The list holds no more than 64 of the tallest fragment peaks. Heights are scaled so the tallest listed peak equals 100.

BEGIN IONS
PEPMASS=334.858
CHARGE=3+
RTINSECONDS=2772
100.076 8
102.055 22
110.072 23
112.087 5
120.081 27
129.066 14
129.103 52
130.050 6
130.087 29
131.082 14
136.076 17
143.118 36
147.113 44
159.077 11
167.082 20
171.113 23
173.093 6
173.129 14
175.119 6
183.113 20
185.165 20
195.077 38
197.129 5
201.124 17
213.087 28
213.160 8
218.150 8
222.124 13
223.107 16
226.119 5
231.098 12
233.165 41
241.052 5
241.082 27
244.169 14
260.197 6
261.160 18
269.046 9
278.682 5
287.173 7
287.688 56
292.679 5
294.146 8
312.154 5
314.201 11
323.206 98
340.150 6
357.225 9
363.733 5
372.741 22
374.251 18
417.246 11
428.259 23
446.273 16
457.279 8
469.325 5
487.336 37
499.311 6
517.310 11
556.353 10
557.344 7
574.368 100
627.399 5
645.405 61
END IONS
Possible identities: {"EEVASLRAK": 0.99}
Mods: none | Formula: C42H75N13O15 | Intensity explained: 64% | Order not fixed by the main ion series: none
Assigned peaks:
  102.055 a1
  112.087 R-NH3 immonium
  129.103 y1-H2O
  130.087 y1-NH3
  131.082 internal AS-CO
  143.118 internal VA-CO
  147.113 y1
  159.077 internal AS
  171.113 internal VA
  201.124 y2-NH3
  218.150 y2
  231.098 a2
  241.082 b2-H2O
  244.169 y4^2+
  278.682 y5-H2O^2+
  287.688 y5^2+
  314.201 y6-H2O^2+
  323.206 y6^2+
  340.150 b3-H2O
  357.225 y3-NH3
  363.733 y7-H2O^2+
  372.741 y7^2+
  374.251 y3
  428.259 y8-H2O^2+
  469.325 y4-H2O
  487.336 y4
  556.353 y5-H2O
  557.344 y5-NH3
  574.368 y5
  627.399 y6-H2O
  645.405 y6

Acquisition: Taxonomy: Homo sapiens. Experimental condition: method: Q Exactive, LC-MS/MS. The digestion used trypsin. Ions fragmented via HCD.